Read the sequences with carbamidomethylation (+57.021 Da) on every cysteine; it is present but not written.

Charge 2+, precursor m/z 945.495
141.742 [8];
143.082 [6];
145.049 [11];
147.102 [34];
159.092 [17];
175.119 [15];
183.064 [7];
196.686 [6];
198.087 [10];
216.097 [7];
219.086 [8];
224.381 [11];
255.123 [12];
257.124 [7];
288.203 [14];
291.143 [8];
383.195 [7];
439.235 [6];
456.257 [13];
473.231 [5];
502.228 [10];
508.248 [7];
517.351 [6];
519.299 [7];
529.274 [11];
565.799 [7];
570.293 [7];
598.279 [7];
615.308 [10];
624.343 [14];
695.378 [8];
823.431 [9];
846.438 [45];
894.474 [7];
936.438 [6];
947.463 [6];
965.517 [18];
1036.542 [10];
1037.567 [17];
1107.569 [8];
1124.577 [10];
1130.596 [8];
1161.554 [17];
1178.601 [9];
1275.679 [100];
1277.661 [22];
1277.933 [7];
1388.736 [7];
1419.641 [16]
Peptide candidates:
1) AASSANLPAAAAAGAAPAPPSR: 99%
Modified residues: none | Chemical formula: C80H132N26O27 | Monoisotopic mass: 1888.9755 Da | Matched intensity: 41% | Backbone bonds with an ion: 13 of 21 | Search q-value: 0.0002 | Source protein: Uncharacterized protein (CHLRE_17g727550v5, A0A2K3CQR7) | Measured neutral mass: 1888.975 Da
What each peak is: 143.08 (b2+); 175.12 (y1+); 439.24 (y4-NH3+); 456.26 (y4+); 502.23 (b6+); 598.28 (b7-NH3+); 615.31 (b7+); 624.34 (y6+); 695.38 (y7+); 823.43 (y9+); 894.47 (y10+); 965.52 (y11+); 1036.54 (y12+); 1107.57 (y13+); 1124.58 (b14+); 1178.60 (b15-NH3+); 1275.68 (y15+)

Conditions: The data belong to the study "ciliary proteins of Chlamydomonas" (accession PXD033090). Species sampled: Chlamydomonas reinhardtii. The digestion used trypsin. The measurements used Q Exactive HF as the mass spectrometer and HCD for fragmentation.